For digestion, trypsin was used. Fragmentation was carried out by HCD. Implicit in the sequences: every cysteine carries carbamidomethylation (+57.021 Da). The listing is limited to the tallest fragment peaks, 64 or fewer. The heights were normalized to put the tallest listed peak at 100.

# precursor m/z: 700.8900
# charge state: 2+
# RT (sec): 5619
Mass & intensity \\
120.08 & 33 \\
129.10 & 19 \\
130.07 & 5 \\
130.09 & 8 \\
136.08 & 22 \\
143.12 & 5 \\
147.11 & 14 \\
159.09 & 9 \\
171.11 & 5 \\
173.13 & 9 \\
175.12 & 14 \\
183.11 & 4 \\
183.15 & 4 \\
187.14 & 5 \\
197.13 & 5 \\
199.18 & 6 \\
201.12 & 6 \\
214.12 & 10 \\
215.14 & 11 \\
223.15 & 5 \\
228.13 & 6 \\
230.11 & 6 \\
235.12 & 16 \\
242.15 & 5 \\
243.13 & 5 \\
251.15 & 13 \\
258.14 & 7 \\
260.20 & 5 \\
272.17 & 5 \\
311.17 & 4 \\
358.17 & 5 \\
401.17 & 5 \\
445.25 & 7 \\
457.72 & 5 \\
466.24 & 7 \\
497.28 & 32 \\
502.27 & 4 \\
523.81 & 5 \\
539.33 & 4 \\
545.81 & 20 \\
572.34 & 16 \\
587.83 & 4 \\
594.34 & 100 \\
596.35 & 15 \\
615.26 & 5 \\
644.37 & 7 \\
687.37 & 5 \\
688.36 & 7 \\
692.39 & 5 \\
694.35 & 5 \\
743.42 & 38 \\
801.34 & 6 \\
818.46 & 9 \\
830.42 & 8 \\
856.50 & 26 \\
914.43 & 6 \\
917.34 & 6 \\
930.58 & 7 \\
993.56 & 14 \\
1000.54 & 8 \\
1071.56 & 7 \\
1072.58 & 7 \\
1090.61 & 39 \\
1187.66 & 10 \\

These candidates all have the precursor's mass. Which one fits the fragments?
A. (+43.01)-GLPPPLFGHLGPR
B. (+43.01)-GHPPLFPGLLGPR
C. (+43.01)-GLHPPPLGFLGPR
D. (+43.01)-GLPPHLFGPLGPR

Final answer: D, (+43.01)-GLPPHLFGPLGPR. b and y ion matches: 11 for A, 4 for B, 7 for C and 14 for D.

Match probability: 99%
What each peak is:
ion	m/z
y11++	594.34
y10+	1090.61
y7+	743.42
imm. F	120.08
y9++	497.28
y8+	856.50
y10++	545.81
int(PH)	235.12
y6+	596.35
y9+	993.56
y1+	175.12
int(HL)	251.15
y11+	1187.66
b2+	214.12
int(LPPH)	445.25
y2+	272.17
int(LG-CO)	143.12
int(LG)	171.11
int(HL-CO)	223.15
b3+	311.17
y5+	539.33